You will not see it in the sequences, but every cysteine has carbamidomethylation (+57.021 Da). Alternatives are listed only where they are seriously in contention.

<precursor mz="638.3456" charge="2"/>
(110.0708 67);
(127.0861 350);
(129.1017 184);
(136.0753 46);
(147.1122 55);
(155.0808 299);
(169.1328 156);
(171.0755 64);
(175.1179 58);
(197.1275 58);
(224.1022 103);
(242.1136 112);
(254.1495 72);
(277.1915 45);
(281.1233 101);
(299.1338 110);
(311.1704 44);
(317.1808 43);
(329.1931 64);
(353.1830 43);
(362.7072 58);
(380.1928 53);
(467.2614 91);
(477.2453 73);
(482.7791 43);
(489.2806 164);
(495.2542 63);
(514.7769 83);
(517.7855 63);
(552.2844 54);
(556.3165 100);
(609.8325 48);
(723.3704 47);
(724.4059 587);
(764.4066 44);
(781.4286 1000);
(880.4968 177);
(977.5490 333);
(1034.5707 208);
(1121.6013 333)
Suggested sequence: GPSGPVGPAGAVGPR - 99%
Modifications: none
Formula: C55H90N18O17
Error: +2.8 ppm
Share of listed intensity explained: 86%
Bond coverage: 10 of 14
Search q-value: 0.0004
Protein match: Collagen alpha-2(I) chain (COL1A2, P08123)
Residues: 982-996
Protein's organism: Homo sapiens
Observed mass: 1274.677 Da
Peptide ends: one end was not made by the enzyme
Peak identities: 175.12 (y1), 329.19 (y3), 556.32 (y6), 724.41 (y8), 362.71 (y8²⁺), 781.43 (y9), 880.50 (y10), 977.55 (y11), 489.28 (y11²⁺), 1034.57 (y12), 517.79 (y12²⁺), 1121.60 (y13), 609.83 (y14²⁺), 155.08 (b2), 242.11 (b3), 299.13 (b4), 495.25 (b6), 764.41 (y9-NH3), 224.10 (b3-H2O), 281.12 (b4-H2O), 477.25 (b6-H2O), 127.09 (a2), 467.26 (a6), 169.13 (int PV-CO), 197.13 (int PV), 254.15 (int GPV), 311.17 (int GPVG)

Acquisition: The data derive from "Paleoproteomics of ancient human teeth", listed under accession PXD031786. This one is from Homo sapiens. The sample: material: ancient tooth. For digestion, trypsin was used. Which instrument? Orbitrap Exploris 480.